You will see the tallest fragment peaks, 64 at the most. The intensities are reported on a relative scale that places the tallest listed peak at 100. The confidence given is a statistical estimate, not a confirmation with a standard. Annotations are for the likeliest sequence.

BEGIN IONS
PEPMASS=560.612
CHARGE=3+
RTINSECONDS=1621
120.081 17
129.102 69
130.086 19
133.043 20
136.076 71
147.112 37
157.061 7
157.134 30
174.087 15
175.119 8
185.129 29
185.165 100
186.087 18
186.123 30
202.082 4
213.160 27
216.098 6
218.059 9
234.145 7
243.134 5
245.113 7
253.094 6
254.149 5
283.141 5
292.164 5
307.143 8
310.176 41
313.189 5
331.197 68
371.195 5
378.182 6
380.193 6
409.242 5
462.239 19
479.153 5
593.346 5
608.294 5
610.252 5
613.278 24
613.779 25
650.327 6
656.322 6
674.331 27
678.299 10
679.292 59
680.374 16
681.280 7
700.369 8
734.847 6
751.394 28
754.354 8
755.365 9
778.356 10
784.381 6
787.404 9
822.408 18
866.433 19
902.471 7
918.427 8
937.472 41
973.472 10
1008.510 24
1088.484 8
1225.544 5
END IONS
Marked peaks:
147.112: y1
310.176: y2
409.242: y3
700.369: y6
787.404: y7
973.472: y9
1088.484: y10
1225.544: y11
613.278: y11++
213.160: b2
822.408: b7
129.102: y1-H2O
130.086: y1-NH3
292.164: y2-H2O
185.165: a2
216.098: internal ASG
380.193: internal IEH
136.076: immonium Y
613.779: y11++ iso1
First choice: LVIEHDDASGAYVYK [0.99]
Calculated mass: 1678.8203 Da
Intensity explained: 43%
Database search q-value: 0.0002
Protein match: FlaG superfamily protein (CCNA_01529, A0A0H3C860)
Precursor neutral mass: 1678.814 Da
Likely also present: IAADASALYAR [z=2] - y1 175.119, b2 185.129, b4 371.195, y6 680.374, y8 866.433, y9 937.472, y10 1008.510

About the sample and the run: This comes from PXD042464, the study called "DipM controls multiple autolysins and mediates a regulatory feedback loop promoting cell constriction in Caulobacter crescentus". Biological source: Caulobacter vibrioides. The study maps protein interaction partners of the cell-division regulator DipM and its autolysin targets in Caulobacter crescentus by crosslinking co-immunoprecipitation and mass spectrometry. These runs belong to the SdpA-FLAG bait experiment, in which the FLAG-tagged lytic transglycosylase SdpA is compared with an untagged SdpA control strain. Sample conditions: strain: NA1000 derivative; material: cells; extract: anti-FLAG co-immunoprecipitation after formaldehyde crosslinking. Peptides were produced with trypsin as the protease. Instrument and fragmentation method: Q Exactive Plus, HCD.